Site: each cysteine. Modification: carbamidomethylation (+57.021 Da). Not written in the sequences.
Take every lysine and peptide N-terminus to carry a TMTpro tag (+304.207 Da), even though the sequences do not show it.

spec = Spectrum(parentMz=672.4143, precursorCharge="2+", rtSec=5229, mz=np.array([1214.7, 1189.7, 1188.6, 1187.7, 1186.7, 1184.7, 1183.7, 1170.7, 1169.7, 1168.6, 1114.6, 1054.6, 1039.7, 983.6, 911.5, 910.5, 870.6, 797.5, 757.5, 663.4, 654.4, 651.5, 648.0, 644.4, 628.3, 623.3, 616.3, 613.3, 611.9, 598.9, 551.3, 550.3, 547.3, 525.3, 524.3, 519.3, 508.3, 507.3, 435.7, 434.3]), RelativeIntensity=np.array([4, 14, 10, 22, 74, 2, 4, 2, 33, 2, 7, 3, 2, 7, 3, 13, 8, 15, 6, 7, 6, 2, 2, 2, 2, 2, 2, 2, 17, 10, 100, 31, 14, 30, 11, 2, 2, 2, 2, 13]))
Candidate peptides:
* EIPLLLADR: 0.99
Mods: only the fixed ones | Formula: C55[13C]7H107N13[15N]2O17 | Matched intensity: 26% | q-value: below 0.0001 | Neutral mass: 1342.814 Da
Identified fragments: y7 = 797.5; y8 +I = 910.5; b1 +E = 434.3; b2 +I = 547.3; b3 +P = 644.4; b4 +L = 757.5; b5 +L = 870.6; b6 +L = 983.6; b7 +A = 1054.6; b8 +D = 1169.7; a2 = 519.3; precursor-H2O(2+) = 663.4; y8 iso1 = 911.5; b8 iso1 = 1170.7

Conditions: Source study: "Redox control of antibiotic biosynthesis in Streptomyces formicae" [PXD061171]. The sample was obtained from Streptomyces formicae. Conditions of this sample: material: whole-cell biomass; medium: SFM agar; time: 5 days growth. Cleaved with trypsin. The mass spectrometer used was Orbitrap Eclipse, with CID as the fragmentation method. Fragments were measured at unit resolution, so match them within 0.5 m/z.